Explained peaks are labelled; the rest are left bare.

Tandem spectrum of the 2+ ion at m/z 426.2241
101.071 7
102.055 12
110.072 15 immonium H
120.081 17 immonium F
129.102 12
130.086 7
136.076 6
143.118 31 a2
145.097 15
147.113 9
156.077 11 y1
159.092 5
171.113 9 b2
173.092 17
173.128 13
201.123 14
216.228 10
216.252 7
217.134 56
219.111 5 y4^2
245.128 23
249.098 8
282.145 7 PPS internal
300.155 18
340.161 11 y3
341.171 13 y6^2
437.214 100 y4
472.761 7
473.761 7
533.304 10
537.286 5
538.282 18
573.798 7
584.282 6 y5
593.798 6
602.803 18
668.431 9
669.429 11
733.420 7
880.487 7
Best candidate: AVPFPPSH (prob. 98%)
Modified residues: none
Precursor mass error: -0.1 ppm
Matched intensity: 39%
Protein match: Protein phosphatase 3 catalytic subunit alpha (Ppp3ca, P63328)
Species: Mus musculus
Neutral mass: 850.434 Da
Cleavage: one end was not made by the enzyme
Order taken from the database: A1-V2, P6-S7

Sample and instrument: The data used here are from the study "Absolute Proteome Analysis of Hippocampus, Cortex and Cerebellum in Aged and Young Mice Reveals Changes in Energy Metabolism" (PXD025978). Taxonomy: Mus musculus. Peptides were produced with trypsin as the protease. Instrument: Q Exactive HF; fragmentation: HCD.